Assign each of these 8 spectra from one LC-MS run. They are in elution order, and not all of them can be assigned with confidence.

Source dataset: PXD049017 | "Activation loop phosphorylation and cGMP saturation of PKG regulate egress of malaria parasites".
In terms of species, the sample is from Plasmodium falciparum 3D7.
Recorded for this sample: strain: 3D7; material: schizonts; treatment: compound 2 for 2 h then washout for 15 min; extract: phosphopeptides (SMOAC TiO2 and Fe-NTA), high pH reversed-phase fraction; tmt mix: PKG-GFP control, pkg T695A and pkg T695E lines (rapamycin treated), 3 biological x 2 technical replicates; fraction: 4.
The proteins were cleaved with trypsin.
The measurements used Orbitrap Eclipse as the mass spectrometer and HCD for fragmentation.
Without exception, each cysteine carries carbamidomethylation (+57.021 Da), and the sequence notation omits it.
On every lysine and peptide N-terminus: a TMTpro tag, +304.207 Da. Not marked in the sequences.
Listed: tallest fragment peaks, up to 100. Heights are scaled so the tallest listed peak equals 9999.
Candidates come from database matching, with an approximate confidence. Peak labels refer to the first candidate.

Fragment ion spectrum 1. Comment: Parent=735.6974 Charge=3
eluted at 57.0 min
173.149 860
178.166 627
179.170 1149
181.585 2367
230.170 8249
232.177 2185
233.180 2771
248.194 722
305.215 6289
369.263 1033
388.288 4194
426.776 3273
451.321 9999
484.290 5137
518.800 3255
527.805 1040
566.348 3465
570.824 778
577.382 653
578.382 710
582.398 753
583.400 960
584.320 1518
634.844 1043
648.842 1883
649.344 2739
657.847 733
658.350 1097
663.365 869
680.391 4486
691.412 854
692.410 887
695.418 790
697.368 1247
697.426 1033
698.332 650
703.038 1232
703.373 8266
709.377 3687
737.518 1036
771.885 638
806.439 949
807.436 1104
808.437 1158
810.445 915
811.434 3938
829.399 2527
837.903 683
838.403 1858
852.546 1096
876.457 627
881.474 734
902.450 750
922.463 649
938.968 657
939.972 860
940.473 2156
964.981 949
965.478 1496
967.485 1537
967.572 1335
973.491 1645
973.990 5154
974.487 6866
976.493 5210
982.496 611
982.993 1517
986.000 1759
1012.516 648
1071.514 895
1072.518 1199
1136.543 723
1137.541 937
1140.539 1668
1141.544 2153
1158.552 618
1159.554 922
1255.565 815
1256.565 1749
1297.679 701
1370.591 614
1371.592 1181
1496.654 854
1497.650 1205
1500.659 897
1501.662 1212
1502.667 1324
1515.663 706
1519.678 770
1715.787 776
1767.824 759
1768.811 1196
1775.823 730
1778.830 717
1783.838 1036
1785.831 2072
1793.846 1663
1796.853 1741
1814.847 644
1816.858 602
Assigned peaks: intact tag 305.215, b(1)(2+) 369.263, b(2)(2+) 426.776, y(1) 451.321, b(3)(2+) 484.290, b(4)-H3PO4(2+) 518.800, y(2) 566.348, b(5)-H3PO4(2+) 584.320, b(6)-H3PO4(2+) 648.842, b(6)-H3PO4(2+)+i 649.344, y(3)-NH3 663.365, y(3) 680.391, prec-H3PO4(3+) 703.038, b(1) 737.518, y(4) 811.434, b(2) 852.546, y(5)-H2O 922.463, y(5) 940.473, b(3) 967.572, y(6) 1071.514, y(6)+i 1072.518, y(7)-H3PO4 1140.539, y(7)-H3PO4+i 1141.544, y(8)-H3PO4 1255.565, y(9)-H3PO4 1370.591
Peptide: KDDS(+79.97)MEMNDK - very strong, 99%
PTMs: phosphorylation on S4
Precursor neutral mass: 2204.070 Da

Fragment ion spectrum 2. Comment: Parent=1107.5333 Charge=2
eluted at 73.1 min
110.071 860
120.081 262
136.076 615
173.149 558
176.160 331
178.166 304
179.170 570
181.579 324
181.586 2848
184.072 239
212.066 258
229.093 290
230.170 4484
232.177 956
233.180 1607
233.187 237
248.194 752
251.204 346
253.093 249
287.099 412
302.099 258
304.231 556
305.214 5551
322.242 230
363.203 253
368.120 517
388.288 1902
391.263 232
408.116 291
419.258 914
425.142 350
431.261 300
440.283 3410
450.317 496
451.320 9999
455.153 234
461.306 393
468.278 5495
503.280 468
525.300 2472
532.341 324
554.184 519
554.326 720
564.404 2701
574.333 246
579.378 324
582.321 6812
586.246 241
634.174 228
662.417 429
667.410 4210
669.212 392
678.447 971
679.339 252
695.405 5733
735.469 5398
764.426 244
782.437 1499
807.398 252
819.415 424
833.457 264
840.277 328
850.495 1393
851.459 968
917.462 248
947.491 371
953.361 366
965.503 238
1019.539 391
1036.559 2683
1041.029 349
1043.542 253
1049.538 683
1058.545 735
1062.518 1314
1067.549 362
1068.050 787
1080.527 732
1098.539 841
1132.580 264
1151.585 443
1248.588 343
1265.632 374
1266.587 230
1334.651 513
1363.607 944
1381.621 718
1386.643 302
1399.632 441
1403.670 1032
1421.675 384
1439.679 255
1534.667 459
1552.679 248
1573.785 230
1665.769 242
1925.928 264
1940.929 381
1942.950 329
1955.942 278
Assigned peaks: imm(Y) 136.076, internal NDG 287.099, internal DGE 302.099, intact tag 305.214, internal ISS(+79.97) 368.120, internal GISS(+79.97) 425.142, a(1) 440.283, y(1) 451.320, b(1) 468.278, b(2) 525.300, a(3) 554.326, y(2) 564.404, b(3) 582.321, a(4) 667.410, y(3) 678.447, b(4) 695.405, y(4) 735.469, b(5)-H2O 764.426, b(5) 782.437, y(5) 850.495, b(6)-H3PO4 851.459, b(7)-H3PO4 965.503, y(7)-NH3 1019.539, y(7) 1036.559, prec-H3PO4(2+) 1058.545, b(8)-H3PO4 1080.527, y(8) 1151.585, y(9) 1265.632, b(10)-H3PO4 1266.587, y(10)-H3PO4 1334.651, b(11)-H3PO4 1381.621, y(11)-H3PO4 1421.675, b(13)-H3PO4 1552.679, b(14)-H3PO4 1665.769
Peptide: YGGISS(+79.97)NDGEDGNIK - very strong, 99%
PTMs: phosphorylation on S6
Precursor neutral mass: 2213.052 Da

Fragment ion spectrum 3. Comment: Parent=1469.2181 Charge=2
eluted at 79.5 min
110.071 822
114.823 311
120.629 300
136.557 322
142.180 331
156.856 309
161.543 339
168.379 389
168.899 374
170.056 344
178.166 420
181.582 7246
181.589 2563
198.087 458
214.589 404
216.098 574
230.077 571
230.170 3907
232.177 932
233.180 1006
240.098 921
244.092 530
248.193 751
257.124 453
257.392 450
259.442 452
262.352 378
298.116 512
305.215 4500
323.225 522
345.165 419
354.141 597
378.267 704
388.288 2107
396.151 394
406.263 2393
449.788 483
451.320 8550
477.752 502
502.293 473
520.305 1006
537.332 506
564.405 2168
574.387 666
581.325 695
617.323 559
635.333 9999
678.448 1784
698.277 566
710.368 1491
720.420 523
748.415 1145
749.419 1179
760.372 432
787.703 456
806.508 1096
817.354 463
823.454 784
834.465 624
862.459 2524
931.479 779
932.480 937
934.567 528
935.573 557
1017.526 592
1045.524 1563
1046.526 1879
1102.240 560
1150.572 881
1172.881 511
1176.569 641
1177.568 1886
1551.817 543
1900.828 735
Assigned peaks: internal TN-H2O 198.087, internal TN 216.098, internal ND 230.077, internal NE 244.092, internal QQ 257.124, intact tag 305.215, a(1) 378.267, b(1) 406.263, y(1) 451.320, b(2)-H2O 502.293, b(2) 520.305, y(2) 564.405, b(3)-H2O 617.323, b(3) 635.333, y(3) 678.448, a(4) 720.420, b(4) 748.415, y(4) 806.508, y(12)-H2O(2+) 823.454, a(5) 834.465, b(5) 862.459, b(6)-H3PO4 931.479, y(5) 934.567, y(5)+i 935.573, b(7)-H3PO4 1045.524, y(16)-H3PO4(2+) 1046.526, b(8)-H3PO4 1176.569
Peptide: TNDINS(+79.97)NMIGTNTNEQQNIK - strong, 90%
PTMs: phosphorylation on S6
Precursor neutral mass: 2936.422 Da

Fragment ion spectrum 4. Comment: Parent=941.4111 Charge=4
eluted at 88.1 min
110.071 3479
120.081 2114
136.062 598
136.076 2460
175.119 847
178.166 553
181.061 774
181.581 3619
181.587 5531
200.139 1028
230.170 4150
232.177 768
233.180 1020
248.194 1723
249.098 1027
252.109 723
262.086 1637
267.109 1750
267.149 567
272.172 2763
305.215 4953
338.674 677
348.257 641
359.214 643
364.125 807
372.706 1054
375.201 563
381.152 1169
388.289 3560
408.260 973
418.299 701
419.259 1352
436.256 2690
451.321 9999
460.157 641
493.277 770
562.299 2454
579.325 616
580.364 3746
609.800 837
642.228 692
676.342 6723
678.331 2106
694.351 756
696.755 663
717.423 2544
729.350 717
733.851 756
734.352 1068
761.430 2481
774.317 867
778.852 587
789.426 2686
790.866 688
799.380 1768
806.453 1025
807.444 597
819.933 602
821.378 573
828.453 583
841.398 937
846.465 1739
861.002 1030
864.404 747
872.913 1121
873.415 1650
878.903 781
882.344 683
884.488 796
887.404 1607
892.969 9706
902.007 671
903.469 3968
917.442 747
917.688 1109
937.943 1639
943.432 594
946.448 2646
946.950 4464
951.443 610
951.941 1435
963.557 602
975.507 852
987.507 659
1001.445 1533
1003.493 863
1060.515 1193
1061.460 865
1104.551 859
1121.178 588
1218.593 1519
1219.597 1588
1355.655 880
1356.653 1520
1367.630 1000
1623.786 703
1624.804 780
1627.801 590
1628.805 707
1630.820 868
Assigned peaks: imm(H) 110.071, imm(F) 120.081, internal EH-H2O 249.098, internal HN 252.109, internal NM(+15.99) 262.086, internal EH 267.109, intact tag 305.215, y(3)(2+) 359.214, internal NIF 375.201, internal HNE 381.152, a(1) 408.260, b(1) 436.256, y(1) 451.321, b(2) 493.277, b(3)-H3PO4 562.299, y(2) 580.364, y(7)(2+) 609.800, b(4)-H3PO4 676.342, y(8)(2+) 678.331, y(3) 717.423, y(9)-NH3(2+) 733.851, y(9)-NH3(2+)+i 734.352, b(4) 774.317, b(5)-H3PO4 789.426, y(10)-NH3(2+) 790.866, y(10)(2+) 799.380, y(4)-H2O 828.453, y(4) 846.465, y(11)-NH3(2+) 864.404, y(11)(2+) 872.913, y(11)(2+)+i 873.415, b(5) 887.404, b(6)-H3PO4 903.469, y(12)-NH3(2+) 937.943, y(12)(2+) 946.448, y(12)(2+)+i 946.950, y(5) 975.507, b(6) 1001.445, y(6) 1104.551, y(7) 1218.593, y(7)+i 1219.597, y(8) 1355.655
Peptide: MGS(+79.97)NLNTS(+79.97)NNM(+15.99)NIFFNQHNEEEHEK - strong, 85%; alternatively MGS(+79.97)NLNT(+79.97)SNNM(+15.99)NIFFNQHNEEEHEK - very weak, 15%
PTMs: phosphorylation on S3, phosphorylation on S8 and oxidation on M11
Precursor neutral mass: 3761.615 Da

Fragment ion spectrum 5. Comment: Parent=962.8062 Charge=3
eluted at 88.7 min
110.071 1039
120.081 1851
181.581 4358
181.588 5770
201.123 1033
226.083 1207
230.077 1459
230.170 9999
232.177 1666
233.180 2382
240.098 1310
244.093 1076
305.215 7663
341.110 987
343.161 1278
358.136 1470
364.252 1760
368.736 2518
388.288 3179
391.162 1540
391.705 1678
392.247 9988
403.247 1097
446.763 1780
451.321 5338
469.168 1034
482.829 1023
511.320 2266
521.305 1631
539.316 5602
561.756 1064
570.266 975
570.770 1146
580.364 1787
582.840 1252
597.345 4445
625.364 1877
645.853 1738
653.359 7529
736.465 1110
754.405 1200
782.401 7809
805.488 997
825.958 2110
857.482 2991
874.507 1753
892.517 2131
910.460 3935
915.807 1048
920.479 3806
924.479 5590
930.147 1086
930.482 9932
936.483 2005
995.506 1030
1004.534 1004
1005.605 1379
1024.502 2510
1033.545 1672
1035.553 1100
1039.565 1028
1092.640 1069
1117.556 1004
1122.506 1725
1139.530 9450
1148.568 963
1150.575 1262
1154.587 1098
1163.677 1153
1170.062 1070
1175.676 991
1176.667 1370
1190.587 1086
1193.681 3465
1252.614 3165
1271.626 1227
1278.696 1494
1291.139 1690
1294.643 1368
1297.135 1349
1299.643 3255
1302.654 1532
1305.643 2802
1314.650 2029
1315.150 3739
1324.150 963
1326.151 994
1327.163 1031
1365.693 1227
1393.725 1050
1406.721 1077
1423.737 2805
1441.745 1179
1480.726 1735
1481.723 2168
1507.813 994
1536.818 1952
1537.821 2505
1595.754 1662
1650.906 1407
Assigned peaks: imm(F) 120.081, internal SL 201.123, internal NE-H2O 226.083, internal ND 230.077, internal NE 244.093, intact tag 305.215, internal NDI 343.161, internal QND 358.136, a(1) 364.252, y(3)(2+) 368.736, internal FNE 391.162, b(1) 392.247, y(4)-H3PO4(2+) 403.247, y(5)-H3PO4(2+) 446.763, y(1) 451.321, a(2) 511.320, b(2)-H2O 521.305, b(2) 539.316, y(2) 580.364, y(8)-H3PO4(2+) 597.345, a(3) 625.364, b(3) 653.359, y(3) 736.465, a(4) 754.405, b(4) 782.401, y(4)-H3PO4 805.488, y(5)-H3PO4 892.517, b(5) 910.460, prec-H3PO4(3+) 930.147, y(6)-H3PO4 1005.605, b(6) 1024.502, y(7)-H3PO4 1092.640, b(7)-NH3 1122.506, b(7) 1139.530, y(8)-H3PO4 1193.681, b(8) 1252.614, b(9) 1365.693, y(10)-H3PO4 1423.737, b(10) 1480.726, b(10)+i 1481.723, y(11)-H3PO4 1536.818, y(11)-H3PO4+i 1537.821, b(11) 1595.754
Peptide: SFNEQNDILDDTSLSS(+79.97)REK - very strong, 98%
PTMs: phosphorylation on S16
Precursor neutral mass: 2885.397 Da

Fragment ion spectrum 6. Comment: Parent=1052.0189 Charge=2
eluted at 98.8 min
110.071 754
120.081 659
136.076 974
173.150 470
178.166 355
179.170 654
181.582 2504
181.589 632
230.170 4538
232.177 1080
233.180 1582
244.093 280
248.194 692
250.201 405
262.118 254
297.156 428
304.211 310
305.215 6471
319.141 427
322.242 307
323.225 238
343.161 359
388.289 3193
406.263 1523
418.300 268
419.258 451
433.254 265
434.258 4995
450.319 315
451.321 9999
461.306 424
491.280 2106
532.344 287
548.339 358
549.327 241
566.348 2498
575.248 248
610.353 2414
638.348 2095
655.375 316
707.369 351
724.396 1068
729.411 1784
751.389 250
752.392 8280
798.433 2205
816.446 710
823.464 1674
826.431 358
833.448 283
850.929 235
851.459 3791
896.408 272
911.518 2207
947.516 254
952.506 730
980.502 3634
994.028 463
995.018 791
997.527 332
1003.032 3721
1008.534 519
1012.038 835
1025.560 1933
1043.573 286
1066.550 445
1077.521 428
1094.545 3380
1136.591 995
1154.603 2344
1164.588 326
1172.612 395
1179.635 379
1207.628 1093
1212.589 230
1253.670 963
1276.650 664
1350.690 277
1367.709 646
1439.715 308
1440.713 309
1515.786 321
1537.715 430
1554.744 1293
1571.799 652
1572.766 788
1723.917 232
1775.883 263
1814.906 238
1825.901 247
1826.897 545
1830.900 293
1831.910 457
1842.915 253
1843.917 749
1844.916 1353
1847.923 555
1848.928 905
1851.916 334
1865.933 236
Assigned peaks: imm(F) 120.081, imm(Y) 136.076, internal EN 244.093, internal FN 262.118, intact tag 305.215, internal GFN 319.141, internal NVE 343.161, a(1) 406.263, b(1) 434.258, y(1) 451.321, b(2) 491.280, y(2)-H2O 548.339, y(2)-NH3 549.327, y(2) 566.348, a(3) 610.353, b(3) 638.348, a(4) 724.396, y(3) 729.411, b(4) 752.392, y(4)-H3PO4 798.433, a(5) 823.464, b(5)-H2O 833.448, b(5) 851.459, y(4) 896.408, y(5)-H3PO4 911.518, a(6) 952.506, b(6) 980.502, prec-H3PO4(2+) 1003.032, y(6)-H3PO4 1025.560, a(7) 1066.550, b(7)-NH3 1077.521, b(7) 1094.545, y(7)-H3PO4 1154.603, a(8) 1179.635, b(8) 1207.628, y(8)-H3PO4 1253.670, b(9)-H3PO4 1276.650, y(9)-H3PO4 1367.709, b(10)-H3PO4 1439.715, b(10)-H3PO4+i 1440.713, b(11)-H3PO4 1554.744, y(11)-H3PO4 1571.799
Peptide: EGFNVENLS(+79.97)YDK - very strong, 99%
PTMs: phosphorylation on S9
Precursor neutral mass: 2102.023 Da

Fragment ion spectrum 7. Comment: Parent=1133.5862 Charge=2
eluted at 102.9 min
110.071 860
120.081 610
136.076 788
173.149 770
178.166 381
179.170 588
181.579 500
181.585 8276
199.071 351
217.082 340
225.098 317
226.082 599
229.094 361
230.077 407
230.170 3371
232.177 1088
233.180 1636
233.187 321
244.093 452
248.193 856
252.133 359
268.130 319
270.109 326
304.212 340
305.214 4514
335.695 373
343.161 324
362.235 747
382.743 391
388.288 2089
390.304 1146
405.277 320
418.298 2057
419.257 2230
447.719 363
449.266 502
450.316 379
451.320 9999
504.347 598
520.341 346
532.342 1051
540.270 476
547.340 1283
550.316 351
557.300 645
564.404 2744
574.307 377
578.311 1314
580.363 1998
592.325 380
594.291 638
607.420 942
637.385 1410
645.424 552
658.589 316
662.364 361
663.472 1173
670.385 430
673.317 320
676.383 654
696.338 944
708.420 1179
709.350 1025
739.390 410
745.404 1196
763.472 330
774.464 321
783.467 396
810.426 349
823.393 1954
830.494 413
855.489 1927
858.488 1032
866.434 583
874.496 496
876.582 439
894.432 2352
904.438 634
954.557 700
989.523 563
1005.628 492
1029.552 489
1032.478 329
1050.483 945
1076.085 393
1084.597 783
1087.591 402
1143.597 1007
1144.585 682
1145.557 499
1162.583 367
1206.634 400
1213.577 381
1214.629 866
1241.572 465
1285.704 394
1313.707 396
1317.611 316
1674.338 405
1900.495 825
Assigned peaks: intact tag 305.214, internal ENV 343.161, b(1) 362.235, b(2) 449.266, y(1) 451.320, a(3) 550.316, y(2) 564.404, b(3) 578.311, y(3) 663.472, b(4) 709.350, b(5) 823.393, a(6) 866.434, y(5) 876.582, b(6) 894.432, y(6) 1005.628, b(8)-H3PO4 1050.483, prec-H3PO4(2+) 1084.597, y(8) 1285.704
Peptide: GSEMNASS(+79.97)IENVVIK - moderate, 80%; alternatively GSEMNAS(+79.97)SIENVVIK - very weak, 15%
Precursor neutral mass: 2265.158 Da
Likely interfering peptide: IEES(+79.97)LGNNAVFAGEK (2+), giving b(2) 547.340, y(2) 580.363, y(3) 637.385, b(3) 676.383, y(4) 708.420, y(5) 855.489, y(6) 954.557, b(8) 1241.572

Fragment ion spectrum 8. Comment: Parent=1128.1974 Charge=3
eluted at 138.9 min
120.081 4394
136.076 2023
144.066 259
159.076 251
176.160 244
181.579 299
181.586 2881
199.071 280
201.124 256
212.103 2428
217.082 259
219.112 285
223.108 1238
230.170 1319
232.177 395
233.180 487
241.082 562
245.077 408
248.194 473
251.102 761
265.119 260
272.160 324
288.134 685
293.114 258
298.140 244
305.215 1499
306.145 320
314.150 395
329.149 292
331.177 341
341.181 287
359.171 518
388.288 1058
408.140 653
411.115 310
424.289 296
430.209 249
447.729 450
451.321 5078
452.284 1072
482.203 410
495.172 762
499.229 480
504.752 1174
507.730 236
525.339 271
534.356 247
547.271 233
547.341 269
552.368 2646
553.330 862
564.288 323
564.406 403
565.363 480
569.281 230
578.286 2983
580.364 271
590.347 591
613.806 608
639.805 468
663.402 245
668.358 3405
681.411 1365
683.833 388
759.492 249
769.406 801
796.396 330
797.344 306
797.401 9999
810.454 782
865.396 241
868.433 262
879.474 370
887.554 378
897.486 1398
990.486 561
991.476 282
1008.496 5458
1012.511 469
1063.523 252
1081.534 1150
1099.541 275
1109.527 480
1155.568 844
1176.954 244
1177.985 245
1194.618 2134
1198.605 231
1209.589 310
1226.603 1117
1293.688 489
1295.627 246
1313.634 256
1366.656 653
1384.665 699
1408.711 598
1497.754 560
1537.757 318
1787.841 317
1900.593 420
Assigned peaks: imm(F) 120.081, imm(Y) 136.076, internal AS 159.076, internal TD-H2O 199.071, internal IS 201.124, internal PN 212.103, internal TD 217.082, internal FA 219.112, internal SY-CO 223.108, internal DE 245.077, internal SY 251.102, internal YE-CO 265.119, internal SAI 272.160, internal FAS-H2O 288.134, internal YE 293.114, intact tag 305.215, internal FAS 306.145, internal PNF 359.171, internal YED 408.140, a(1) 424.289, internal PNFA 430.209, y(1) 451.321, b(1) 452.284, internal SYED 495.172, a(2) 525.339, y(2)-H2O 534.356, y(2) 552.368, b(2) 553.330, y(3)-H2O 663.402, b(3) 668.358, y(3) 681.411, a(4) 769.406, b(4) 797.401, y(4) 810.454, y(5)-H2O 879.474, y(5) 897.486, b(6)-H2O 990.486, b(6)-NH3 991.476, b(6) 1008.496, y(6) 1012.511, y(7)-H3PO4 1081.534, b(7) 1155.568, y(8)-H3PO4 1194.618, a(8) 1198.605, b(8) 1226.603, y(9)-H3PO4 1293.688, b(9)-H2O 1295.627, b(9) 1313.634, b(10)-H2O 1366.656, b(10) 1384.665, y(10)-H3PO4 1408.711, b(11) 1497.754, y(11)-H3PO4 1537.757, y(13)-H3PO4 1787.841
Peptide: FTDEPNFASAISYEDVLS(+79.97)DSEETK - very strong, 99%
PTMs: phosphorylation on S18
Precursor neutral mass: 3381.570 Da